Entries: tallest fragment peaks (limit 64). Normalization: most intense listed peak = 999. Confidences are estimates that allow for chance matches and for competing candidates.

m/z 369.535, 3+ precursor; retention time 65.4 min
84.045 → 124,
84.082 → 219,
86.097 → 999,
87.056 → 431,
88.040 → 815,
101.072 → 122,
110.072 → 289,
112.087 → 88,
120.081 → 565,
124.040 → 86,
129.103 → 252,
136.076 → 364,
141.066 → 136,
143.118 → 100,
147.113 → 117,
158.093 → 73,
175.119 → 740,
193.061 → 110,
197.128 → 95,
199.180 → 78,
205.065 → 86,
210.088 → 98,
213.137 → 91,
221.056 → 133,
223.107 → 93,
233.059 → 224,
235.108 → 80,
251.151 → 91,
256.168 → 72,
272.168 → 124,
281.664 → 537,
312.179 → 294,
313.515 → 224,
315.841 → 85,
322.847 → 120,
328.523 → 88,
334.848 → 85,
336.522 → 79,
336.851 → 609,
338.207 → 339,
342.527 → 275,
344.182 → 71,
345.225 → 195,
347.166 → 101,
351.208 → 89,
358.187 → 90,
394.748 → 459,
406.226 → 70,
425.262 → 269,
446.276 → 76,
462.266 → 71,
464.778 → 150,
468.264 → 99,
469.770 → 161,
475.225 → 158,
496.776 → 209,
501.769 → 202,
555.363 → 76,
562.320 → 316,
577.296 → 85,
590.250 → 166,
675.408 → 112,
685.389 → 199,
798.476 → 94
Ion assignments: y1 +R = 175.119; y2 +H = 312.179; y3 +I = 425.262; y3(2+) = 213.137; y4 +H = 562.320; y4(2+) = 281.664; y5 +L = 675.408; y5(2+) = 338.207; y6(2+) +L = 394.748; y7(2+) +M[Oxidation] = 468.264; y8(2+) +G = 496.776; y1-NH3 = 158.093; y8-CH4SO(2+) = 464.778; a1 = 87.056; imm. L/I = 86.097; imm. H = 110.072; imm. R-NH3 = 112.087
Candidates, best first:
1) NGM[Oxidation]LLHIHR: 0.99
PTMs: oxidation on M3
Elemental formula: C47H79N17O12S
Calculated mass: 1105.5815 Da
Backbone bonds with an ion: 8 of 8
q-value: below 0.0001
Observed mass: 1105.583 Da

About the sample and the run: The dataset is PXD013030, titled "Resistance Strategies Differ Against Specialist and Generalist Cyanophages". Digestion protease: trypsin. The measurements used Q Exactive as the mass spectrometer and HCD for fragmentation.